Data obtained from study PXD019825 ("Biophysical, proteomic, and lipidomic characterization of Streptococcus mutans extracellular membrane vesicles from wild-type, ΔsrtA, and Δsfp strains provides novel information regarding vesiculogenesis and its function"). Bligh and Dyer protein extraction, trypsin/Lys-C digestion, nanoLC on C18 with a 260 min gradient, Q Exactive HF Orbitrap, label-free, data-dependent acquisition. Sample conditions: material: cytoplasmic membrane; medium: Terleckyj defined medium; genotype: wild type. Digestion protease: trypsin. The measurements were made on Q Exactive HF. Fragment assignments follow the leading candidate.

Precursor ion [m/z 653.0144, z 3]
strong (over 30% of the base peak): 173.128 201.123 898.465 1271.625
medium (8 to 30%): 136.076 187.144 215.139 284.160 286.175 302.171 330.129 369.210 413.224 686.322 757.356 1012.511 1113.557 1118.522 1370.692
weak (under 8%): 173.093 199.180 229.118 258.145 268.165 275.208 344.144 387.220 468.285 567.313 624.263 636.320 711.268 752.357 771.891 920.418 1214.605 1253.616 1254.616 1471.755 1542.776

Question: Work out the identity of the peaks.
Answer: 275.208 y2 +KK | 567.313 y4 +YE | 284.160 y4^2+ | 898.465 y7 +PFS | 1012.511 y8 +N | 1113.557 y9 +T | 1214.605 y10 +T | 1271.625 y11 +G | 636.320 y11^2+ | 1370.692 y12 +V | 1542.776 y14 +AT | 771.891 y14^2+ | 201.123 b2 +TV | 302.171 b3 +T | 387.220 y3-17 | 1253.616 y11-18 | 468.285 b5-18 | 173.128 a2 | 173.093 internal AT | 187.144 internal TL-28 | 215.139 internal TL | 258.145 internal EK | 268.165 internal TLA-18 | 286.175 internal TLA | 624.263 internal PFSYE | 752.357 internal PFSYEK | 136.076 immonium Y | 1254.616 y11-18 iso1

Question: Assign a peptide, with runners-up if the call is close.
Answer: TVTLATVGTTNPFSYEKK - 0.99
Further peaks fit a co-eluting peptide: VDDLLLITADHGNDPTYAGTDHTR [z=4] - 330.129 b3 | 413.224 y3 | 686.322 y6 | 757.356 y7 | 920.418 y8 | 1118.522 y10